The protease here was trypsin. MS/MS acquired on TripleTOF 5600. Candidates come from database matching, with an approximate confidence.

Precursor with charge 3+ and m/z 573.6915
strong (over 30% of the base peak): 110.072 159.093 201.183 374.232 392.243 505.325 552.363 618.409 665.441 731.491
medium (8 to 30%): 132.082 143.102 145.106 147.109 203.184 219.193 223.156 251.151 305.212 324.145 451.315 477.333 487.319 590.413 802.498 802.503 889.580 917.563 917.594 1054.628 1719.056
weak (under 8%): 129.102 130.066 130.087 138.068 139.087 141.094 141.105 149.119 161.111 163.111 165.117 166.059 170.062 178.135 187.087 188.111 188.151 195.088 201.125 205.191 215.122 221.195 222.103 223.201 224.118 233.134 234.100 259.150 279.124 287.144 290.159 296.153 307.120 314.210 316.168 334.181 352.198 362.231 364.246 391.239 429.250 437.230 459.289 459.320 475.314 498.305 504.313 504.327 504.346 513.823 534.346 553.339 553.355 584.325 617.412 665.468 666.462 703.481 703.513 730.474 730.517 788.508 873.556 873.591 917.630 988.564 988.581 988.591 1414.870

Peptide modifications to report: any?
Yes. Modification list: an iTRAQ 8-plex tag on the N-terminus and an iTRAQ 8-plex tag on K9.

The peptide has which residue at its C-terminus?
Lysine, written K.

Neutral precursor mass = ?
It is 1718.053 Da, since (m/z − 1.00728) × 3 gives that value.

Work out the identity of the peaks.
110.07 (imm. H) | 159.09 (imm. W) | 223.16 (internal HL-CO) | 251.15 (internal HL) | 305.21 (cleaved tag) | 324.15 (internal WH) | 352.20 (internal HLT) | 364.25 (a1) | 392.24 (b1) | 437.23 (internal LWH) | 451.32 (y1) | 477.33 (a2) | 487.32 (b2-H2O) | 505.33 (b2) | 552.36 (y2) | 590.41 (a3) | 618.41 (b3) | 665.44 (y3) | 731.49 (b4) | 802.50 (y4) | 889.58 (a5) | 917.56 (b5) | 988.59 (y5) | 1054.63 (b6) | 1719.06 (parent)

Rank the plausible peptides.
(itraq8)-SIILWHLTK(itraq8) - high, 99%

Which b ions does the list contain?
b1, b2, b3, b4, b5 and b6.

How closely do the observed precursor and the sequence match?
The theoretical value, m/z 573.6974, yields a relative error of -10.3 ppm.

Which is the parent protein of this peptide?
Uncharacterized protein (Ahy_B05g075272, A0A444Z0X7), residues 39 to 47.